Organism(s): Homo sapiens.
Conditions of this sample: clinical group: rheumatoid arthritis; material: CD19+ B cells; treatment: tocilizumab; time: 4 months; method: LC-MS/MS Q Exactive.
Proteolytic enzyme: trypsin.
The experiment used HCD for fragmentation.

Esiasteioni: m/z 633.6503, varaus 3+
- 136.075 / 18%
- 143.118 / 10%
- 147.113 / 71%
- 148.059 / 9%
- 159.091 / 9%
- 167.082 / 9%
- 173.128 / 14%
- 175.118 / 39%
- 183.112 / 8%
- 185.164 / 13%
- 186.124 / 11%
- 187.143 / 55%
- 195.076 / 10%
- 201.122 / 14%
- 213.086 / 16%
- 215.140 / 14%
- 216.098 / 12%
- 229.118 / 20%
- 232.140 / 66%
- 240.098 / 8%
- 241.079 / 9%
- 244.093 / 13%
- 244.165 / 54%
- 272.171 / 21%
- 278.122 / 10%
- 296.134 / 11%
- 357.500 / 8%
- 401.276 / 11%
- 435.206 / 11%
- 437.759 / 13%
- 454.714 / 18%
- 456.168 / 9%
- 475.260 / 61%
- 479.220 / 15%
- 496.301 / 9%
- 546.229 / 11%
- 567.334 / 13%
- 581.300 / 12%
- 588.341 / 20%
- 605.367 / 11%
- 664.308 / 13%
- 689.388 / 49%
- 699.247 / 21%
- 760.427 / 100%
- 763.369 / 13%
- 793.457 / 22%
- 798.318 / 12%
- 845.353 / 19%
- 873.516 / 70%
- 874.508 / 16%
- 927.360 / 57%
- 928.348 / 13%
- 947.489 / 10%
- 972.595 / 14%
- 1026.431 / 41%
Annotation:
- 760.427: y7
- 873.516: y8
- 232.140: y2
- 475.260: y4
- 927.360: b8
- 187.143: internal TL-CO
- 689.388: y6
- 1026.431: b9
- 175.118: y1
- 699.247: b6
- 588.341: y5
- 229.118: internal VE
- 215.140: internal TL
- 972.595: y9
- 201.122: internal VE-CO
- 244.093: internal N[+0.9840]Q
- 798.318: b7
- 216.098: internal N[+0.9840]Q-CO
- 296.134: b3
- 278.122: b3-H2O
- 456.168: b4
Proposed sequence: GTHC[+57.0215]N[+0.9840]QVEVIATLKDGR
Match probability: 60%
Alternative assignments: GTHC[+57.0215]NQ[+0.9840]VEVIATLKDGR (prob. 35%)
The doubt is over which residue is modified.
Protein's organism: Homo sapiens